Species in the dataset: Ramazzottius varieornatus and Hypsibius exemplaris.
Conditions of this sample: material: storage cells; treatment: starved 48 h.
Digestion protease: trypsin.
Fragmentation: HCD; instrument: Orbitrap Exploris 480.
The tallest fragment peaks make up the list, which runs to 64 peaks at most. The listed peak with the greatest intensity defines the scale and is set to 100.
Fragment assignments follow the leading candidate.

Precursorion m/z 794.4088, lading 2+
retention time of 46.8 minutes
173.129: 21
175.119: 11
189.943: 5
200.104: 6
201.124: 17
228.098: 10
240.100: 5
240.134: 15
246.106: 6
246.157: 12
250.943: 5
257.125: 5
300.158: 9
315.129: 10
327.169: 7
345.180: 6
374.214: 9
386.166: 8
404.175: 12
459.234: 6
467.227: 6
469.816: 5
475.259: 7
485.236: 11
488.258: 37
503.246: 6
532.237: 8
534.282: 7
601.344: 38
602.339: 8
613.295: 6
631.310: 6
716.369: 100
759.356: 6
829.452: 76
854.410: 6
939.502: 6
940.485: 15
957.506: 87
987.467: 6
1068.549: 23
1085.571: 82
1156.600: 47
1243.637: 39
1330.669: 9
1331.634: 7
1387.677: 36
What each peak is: y1 = 175.119; y2 = 246.157; y3 = 374.214; y4 = 488.258; y5 = 601.344; y6 = 716.369; y7 = 829.452; y8 = 957.506; y9 = 1085.571; y10 = 1156.600; y11 = 1243.637; y12 = 1330.669; y13 = 1387.677; b2 = 201.124; b4 = 345.180; b6 = 503.246; b7 = 631.310; b8 = 759.356; b10 = 987.467; y8-H2O = 939.502; y8-NH3 = 940.485; y9-NH3 = 1068.549; y9-H2O^2 = 534.282; b3-H2O = 240.134; b4-H2O = 327.169; b6-H2O = 485.236; b7-H2O = 613.295; a2 = 173.129; AQ internal = 200.104; TGS-H2O internal = 228.098; TGS internal = 246.106; QQ internal = 257.125
Best hit: VTGSSAQQIDINQAR 99%
Elemental formula: C64H110N22O25 | Protein match: SEA domain-containing protein (RvY_16129-2, A0A1D1VXD7) | Position in protein: 97-111 | Observed mass: 1586.803 Da | Residues the ladder does not order: V1-T2